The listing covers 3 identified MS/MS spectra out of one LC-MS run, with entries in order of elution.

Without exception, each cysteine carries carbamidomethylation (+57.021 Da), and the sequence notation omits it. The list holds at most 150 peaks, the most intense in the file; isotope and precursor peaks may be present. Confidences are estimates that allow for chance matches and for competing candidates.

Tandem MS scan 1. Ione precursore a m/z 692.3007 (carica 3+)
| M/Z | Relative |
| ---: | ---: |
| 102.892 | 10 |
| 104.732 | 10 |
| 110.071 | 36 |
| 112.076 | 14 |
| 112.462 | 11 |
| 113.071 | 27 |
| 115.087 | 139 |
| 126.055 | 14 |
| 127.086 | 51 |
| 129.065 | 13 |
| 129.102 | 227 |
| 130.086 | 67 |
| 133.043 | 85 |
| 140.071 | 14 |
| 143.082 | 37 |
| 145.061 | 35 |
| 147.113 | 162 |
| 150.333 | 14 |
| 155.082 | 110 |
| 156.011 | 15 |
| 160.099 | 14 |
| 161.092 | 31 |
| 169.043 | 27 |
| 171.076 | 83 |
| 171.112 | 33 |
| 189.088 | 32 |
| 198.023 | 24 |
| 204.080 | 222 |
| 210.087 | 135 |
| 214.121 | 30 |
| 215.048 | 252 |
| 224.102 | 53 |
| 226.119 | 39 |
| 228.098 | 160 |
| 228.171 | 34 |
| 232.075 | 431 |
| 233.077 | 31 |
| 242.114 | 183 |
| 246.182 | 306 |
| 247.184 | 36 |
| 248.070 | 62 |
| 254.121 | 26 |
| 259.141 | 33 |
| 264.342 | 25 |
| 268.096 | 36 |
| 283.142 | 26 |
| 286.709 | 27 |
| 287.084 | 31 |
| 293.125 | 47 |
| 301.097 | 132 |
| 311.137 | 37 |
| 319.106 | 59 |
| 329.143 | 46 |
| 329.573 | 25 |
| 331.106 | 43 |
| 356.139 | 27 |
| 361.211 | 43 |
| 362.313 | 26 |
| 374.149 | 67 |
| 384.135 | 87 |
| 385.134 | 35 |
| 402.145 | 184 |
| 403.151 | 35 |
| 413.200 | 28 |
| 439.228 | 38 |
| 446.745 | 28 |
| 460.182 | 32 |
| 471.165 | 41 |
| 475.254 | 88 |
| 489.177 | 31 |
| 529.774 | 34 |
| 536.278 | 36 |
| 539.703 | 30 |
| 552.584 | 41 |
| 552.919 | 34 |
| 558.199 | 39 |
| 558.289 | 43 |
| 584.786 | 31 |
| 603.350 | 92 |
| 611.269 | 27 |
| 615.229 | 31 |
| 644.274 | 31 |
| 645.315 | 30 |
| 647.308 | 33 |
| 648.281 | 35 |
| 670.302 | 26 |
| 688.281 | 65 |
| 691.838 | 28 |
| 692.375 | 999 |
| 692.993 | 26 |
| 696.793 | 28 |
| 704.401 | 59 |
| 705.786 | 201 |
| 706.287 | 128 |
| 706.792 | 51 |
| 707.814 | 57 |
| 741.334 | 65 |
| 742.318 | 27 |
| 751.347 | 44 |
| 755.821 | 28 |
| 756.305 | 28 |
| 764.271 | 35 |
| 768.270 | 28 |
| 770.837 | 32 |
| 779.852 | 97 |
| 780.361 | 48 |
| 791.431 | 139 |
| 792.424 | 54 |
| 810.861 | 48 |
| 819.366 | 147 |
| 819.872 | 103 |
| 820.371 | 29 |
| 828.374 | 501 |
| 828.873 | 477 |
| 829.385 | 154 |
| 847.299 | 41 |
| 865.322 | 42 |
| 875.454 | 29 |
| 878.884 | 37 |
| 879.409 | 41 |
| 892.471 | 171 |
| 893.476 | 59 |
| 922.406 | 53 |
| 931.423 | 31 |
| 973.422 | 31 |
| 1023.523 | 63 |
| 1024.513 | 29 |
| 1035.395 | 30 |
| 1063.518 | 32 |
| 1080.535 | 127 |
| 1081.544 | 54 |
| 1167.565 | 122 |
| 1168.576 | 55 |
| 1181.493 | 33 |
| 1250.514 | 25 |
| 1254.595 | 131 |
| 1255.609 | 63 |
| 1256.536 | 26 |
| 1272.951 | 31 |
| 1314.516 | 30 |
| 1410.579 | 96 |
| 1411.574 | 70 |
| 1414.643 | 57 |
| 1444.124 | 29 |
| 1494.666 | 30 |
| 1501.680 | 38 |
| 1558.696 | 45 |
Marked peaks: 828.374 = y16(2+); 828.873 = y16(2+)+i; 232.075 = b2; 246.182 = y2; 129.102 = y1-18; 204.080 = a2; 402.145 = b4-18; 242.114 = int(PGS); 892.471 = y8; 147.113 = y1; 819.366 = y16-18(2+); 791.431 = y7; 301.097 = b3-18; 1254.595 = y12; 1080.535 = y10; 1167.565 = y11; 155.082 = int(PG); 819.872 = y16-18(2+)+i; 779.852 = y15(2+); 603.350 = y5; 475.254 = y4; 133.043 = immonium C(cam); 171.076 = int(ST-18); 130.086 = y1-17; 1023.523 = y9; 1255.609 = y12+i; 248.070 = int(CS); 893.476 = y8+i; 319.106 = b3; 704.401 = y6; 1414.643 = y13; 707.814 = y13(2+); 1168.576 = y11+i; 1081.544 = y10+i; 922.406 = y18(2+); 224.102 = int(PGS-18); 127.086 = int(PG-28); 780.361 = y15(2+)+i; 1558.696 = y15; 751.347 = y14(2+); 361.211 = y3; 1501.680 = y14; 878.884 = y17(2+); 247.184 = y2+i; 145.061 = int(GS); 403.151 = b4-18+i; 228.171 = y2-18; 770.837 = y15-18(2+); 189.088 = int(ST); 1063.518 = y10-17; 489.177 = int(PGSCS); 161.092 = int(ST-28); 233.077 = b2+i; 875.454 = y8-17; 820.371 = y16-18(2+)+2i; 446.745 = y8(2+); 742.318 = y14-18(2+)
Best candidate: ACSTPGSCSSGMTSTKNDVK (near certain, 99%)
Formula: C79H135N25O34S3
Calculated mass: 2073.8765 Da

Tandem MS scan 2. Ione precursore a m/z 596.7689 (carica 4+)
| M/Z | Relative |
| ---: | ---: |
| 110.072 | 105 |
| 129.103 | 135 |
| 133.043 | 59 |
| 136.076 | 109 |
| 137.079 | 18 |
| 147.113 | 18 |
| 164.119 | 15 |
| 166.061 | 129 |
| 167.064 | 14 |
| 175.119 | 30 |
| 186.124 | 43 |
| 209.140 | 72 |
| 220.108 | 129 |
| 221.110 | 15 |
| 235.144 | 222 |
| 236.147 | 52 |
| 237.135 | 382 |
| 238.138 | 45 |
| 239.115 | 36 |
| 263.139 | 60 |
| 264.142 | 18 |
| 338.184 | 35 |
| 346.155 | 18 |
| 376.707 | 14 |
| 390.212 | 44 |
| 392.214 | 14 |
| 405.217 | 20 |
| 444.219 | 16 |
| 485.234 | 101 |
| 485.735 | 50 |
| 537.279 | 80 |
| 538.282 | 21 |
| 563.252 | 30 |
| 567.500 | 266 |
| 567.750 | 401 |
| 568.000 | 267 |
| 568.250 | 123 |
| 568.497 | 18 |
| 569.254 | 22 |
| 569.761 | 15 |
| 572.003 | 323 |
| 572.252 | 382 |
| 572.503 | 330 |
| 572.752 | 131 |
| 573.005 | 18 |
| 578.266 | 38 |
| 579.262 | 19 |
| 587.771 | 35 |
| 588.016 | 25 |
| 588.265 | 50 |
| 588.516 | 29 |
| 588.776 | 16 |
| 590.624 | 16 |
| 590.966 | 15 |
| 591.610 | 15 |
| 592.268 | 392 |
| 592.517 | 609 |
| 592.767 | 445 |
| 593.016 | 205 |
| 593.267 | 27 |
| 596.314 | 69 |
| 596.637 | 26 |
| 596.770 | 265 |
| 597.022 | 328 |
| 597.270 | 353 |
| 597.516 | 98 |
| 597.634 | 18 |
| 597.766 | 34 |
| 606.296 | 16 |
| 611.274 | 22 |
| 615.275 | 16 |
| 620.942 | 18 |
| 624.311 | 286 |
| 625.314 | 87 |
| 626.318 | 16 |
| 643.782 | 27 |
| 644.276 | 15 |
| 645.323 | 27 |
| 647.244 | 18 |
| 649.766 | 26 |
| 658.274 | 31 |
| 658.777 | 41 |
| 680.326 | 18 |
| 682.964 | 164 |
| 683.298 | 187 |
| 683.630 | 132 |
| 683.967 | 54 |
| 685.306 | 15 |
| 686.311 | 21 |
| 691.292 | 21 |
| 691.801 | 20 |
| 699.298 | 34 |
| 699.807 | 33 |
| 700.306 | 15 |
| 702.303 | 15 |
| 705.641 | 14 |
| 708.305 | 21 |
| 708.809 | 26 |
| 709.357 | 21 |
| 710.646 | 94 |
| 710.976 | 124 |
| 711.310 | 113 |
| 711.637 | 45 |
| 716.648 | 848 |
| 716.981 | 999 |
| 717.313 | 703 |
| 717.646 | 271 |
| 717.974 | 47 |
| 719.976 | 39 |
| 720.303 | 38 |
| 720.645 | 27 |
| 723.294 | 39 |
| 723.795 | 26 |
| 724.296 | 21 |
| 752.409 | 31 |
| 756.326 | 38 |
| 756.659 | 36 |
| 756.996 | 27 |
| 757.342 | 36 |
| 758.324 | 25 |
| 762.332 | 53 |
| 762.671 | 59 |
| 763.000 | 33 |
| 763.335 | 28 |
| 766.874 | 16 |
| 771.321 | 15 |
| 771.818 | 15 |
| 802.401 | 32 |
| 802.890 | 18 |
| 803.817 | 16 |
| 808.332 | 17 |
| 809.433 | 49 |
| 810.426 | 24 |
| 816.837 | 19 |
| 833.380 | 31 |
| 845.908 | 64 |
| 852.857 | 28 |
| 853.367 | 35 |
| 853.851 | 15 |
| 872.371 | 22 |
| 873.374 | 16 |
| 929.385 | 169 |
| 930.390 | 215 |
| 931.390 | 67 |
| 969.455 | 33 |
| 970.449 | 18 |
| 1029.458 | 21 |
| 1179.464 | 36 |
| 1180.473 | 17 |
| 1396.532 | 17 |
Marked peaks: 716.981 = y18(3+)+i; 716.648 = y18(3+); 717.313 = y18(3+)+2i; 592.517 = precursor-17(4+); 592.767 = precursor-17(4+)+i; 592.268 = precursor-18(4+); 237.135 = b2; 572.252 = y19(4+)+i; 597.270 = precursor(4+)+2i; 572.503 = y19(4+)+2i; 597.022 = precursor(4+)+i; 572.003 = y19(4+); 624.311 = y5; 717.646 = y18(3+)+3i; 596.770 = precursor(4+); 593.016 = precursor-17(4+)+2i; 683.298 = y17(3+)+i; 682.964 = y17(3+); 683.630 = y17(3+)+2i; 572.752 = y19(4+)+3i; 136.076 = immonium Y; 110.072 = immonium H; 485.234 = y8(2+); 597.516 = precursor(4+)+3i; 625.314 = y5+i; 537.279 = y4; 209.140 = a2; 133.043 = immonium C(cam); 762.671 = y19(3+)+i; 683.967 = y17(3+)+3i; 762.332 = y19(3+); 485.735 = y8(2+)+i; 809.433 = y7; 238.138 = b2+i; 390.212 = y3; 186.124 = int(GK); 658.777 = y11(2+)+i; 578.266 = y10(2+); 239.115 = int(HT); 338.184 = b3; 699.298 = b12-18(2+); 969.455 = y8; 763.000 = y19(3+)+2i; 752.409 = y6; 658.274 = y11(2+); 175.119 = y1; 763.335 = y19(3+)+3i; 852.857 = y14(2+); 593.267 = precursor-17(4+)+3i; 643.782 = b11(2+); 708.809 = b12(2+)+i; 649.766 = y11-17(2+); 872.371 = b15-17(2+); 708.305 = b12(2+); 538.282 = y4+i; 405.217 = y7(2+); 816.837 = b14(2+); 346.155 = int(CGK); 620.942 = y15(3+); 137.079 = immonium Y+i; 444.219 = int(TGER); 615.275 = b10(2+); 626.318 = y5+2i; 606.296 = y5-18; 376.707 = y6(2+)
Best candidate: VHTGERPYECGECGKSFSQR (near certain, 99%)
Formula: C98H150N32O34S2
Calculated mass: 2383.0434 Da

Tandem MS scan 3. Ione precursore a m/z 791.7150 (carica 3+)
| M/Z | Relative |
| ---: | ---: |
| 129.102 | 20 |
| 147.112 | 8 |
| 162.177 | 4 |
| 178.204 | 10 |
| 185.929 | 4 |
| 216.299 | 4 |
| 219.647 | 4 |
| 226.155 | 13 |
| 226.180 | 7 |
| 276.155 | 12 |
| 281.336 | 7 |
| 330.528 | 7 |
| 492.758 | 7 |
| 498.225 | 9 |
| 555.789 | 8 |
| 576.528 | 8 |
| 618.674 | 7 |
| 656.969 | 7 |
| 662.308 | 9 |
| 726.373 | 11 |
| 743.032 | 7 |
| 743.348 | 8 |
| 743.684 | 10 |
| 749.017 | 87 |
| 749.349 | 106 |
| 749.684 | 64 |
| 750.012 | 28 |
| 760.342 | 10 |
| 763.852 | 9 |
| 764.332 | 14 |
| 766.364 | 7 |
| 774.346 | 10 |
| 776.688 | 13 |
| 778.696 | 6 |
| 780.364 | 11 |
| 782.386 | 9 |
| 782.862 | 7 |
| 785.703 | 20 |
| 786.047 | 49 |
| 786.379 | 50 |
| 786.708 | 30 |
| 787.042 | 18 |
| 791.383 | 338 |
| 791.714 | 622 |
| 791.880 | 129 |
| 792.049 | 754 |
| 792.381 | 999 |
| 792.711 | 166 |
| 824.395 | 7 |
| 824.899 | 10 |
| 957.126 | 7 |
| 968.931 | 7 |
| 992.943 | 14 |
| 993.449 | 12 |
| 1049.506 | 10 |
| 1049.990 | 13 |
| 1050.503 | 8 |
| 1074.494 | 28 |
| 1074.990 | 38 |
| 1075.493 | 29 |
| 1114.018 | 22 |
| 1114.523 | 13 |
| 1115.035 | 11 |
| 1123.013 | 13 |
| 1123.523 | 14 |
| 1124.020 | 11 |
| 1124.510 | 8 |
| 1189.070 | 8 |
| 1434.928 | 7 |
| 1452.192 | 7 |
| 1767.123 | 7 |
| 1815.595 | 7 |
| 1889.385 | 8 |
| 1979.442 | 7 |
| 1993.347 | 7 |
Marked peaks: 792.381 = precursor(3+)+2i; 792.049 = precursor(3+)+i; 791.714 = precursor(3+); 792.711 = precursor(3+)+3i; 749.349 = y19(3+)+i; 749.017 = y19(3+); 749.684 = y19(3+)+2i; 786.379 = precursor-17(3+)+i; 786.047 = precursor-17(3+); 1074.990 = y18(2+)+i; 786.708 = precursor-17(3+)+2i; 1075.493 = y18(2+)+2i; 1074.494 = y18(2+); 750.012 = y19(3+)+3i; 1114.018 = b19(2+); 129.102 = y1-18; 785.703 = precursor-18(3+); 787.042 = precursor-17(3+)+3i; 992.943 = b17(2+); 1123.523 = y19(2+)+i; 1123.013 = y19(2+); 1114.523 = b19(2+)+i; 226.155 = b2; 993.449 = b17(2+)+i; 276.155 = y2; 1124.020 = y19(2+)+2i; 726.373 = y6; 824.899 = y14(2+); 1049.506 = b18(2+); 555.789 = y9(2+); 147.112 = y1; 968.931 = y16(2+); 824.395 = b14(2+)
Best candidate: KPPNCQGTQHDRLDSYSIEK (very likely, 90%)
Formula: C99H157N31O35S
Calculated mass: 2372.1179 Da

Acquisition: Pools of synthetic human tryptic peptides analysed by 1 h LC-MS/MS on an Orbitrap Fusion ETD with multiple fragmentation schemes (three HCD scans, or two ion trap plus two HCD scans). Sample conditions: run type: standard. MS2 fragmentation method: HCD. These are synthetic peptides, not a digest.